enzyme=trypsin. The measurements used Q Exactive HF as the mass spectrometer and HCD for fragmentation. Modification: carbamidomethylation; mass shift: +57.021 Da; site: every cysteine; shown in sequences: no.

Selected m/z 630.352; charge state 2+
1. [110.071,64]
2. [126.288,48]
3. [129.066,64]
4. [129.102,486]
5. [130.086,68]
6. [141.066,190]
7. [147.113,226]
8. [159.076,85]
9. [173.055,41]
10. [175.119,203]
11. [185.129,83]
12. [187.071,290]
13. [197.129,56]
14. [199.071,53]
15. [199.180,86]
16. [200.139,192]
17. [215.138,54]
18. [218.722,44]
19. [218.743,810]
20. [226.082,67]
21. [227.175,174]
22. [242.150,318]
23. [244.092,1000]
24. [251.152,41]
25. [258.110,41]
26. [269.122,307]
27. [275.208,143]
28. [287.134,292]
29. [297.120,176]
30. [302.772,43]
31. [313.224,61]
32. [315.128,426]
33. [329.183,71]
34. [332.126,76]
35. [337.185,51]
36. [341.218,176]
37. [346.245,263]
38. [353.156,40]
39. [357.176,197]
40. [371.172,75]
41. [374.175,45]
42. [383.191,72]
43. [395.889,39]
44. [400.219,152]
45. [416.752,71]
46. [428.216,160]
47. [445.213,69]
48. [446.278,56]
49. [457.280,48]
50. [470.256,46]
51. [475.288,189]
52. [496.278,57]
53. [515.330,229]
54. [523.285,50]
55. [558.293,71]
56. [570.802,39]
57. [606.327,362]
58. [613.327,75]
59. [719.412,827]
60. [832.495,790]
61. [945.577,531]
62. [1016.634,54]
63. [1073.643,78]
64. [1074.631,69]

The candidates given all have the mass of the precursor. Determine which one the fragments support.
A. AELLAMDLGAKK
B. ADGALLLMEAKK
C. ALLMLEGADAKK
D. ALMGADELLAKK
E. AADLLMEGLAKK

Option: B; peptide: ADGALLLMEAKK.

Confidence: secure
What each peak is:
129.066: int. GA
129.102: y1-H2O
130.086: y1-NH3
147.113: y1
159.076: a2
173.055: int. DG
185.129: int. AL
187.071: b2
199.180: int. LL-CO
200.139: int. AK
226.082: b3-H2O
227.175: int. LL
242.150: int. GAL
244.092: b3
275.208: y2
287.134: a4
297.120: b4-H2O
315.128: b4
329.183: int. EAK
332.126: int. MEA
346.245: y3
357.176: int. DGAL
374.175: int. LME
400.219: a5
416.752: y7++
428.216: b5
445.213: int. LMEA
457.280: y4-H2O
475.288: y4
523.285: b6-H2O
606.327: y5
719.412: y6
832.495: y7
945.577: y8
1073.643: y10